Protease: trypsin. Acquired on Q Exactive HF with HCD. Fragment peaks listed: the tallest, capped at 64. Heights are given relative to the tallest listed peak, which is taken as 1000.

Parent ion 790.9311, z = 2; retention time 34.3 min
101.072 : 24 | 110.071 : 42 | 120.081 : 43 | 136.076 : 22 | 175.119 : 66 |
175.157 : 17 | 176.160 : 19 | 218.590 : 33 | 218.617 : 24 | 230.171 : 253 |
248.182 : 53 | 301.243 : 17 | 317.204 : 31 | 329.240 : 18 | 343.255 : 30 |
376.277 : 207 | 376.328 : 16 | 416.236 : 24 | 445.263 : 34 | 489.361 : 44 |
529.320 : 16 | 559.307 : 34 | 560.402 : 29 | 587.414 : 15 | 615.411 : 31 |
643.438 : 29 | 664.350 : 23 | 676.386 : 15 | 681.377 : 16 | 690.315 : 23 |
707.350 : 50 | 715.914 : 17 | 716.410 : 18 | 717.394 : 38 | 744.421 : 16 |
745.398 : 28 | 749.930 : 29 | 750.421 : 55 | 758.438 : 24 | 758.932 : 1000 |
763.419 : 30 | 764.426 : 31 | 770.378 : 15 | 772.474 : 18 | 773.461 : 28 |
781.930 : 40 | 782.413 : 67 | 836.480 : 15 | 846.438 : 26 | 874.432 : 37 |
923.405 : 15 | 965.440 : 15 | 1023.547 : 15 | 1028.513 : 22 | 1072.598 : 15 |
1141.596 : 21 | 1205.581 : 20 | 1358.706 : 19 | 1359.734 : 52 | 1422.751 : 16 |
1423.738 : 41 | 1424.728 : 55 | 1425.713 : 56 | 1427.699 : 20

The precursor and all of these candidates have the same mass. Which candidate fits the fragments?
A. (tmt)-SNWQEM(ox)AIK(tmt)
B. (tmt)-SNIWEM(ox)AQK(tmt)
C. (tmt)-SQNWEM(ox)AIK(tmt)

Pick C, (tmt)-SQNWEM(ox)AIK(tmt). Ion matches (b and y): 7 for A, 3 for B and 9 for C.

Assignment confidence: secure, 99%
Labelled peaks:
y1	376.277
y2	489.361
y3	560.402
y5	836.480
b1	317.204
b2	445.263
b3	559.307
b4	745.398
b5	874.432
b8	1205.581
y4-CH4SO	643.438
y7-CH4SO	1072.598
b8-CH4SO	1141.596
a4	717.394
a5	846.438
parent-CH4SO 2+	758.932
parent-H2O 2+	781.930
parent-NH3 2+	782.413
imm(Q)	101.072
whole tag	230.171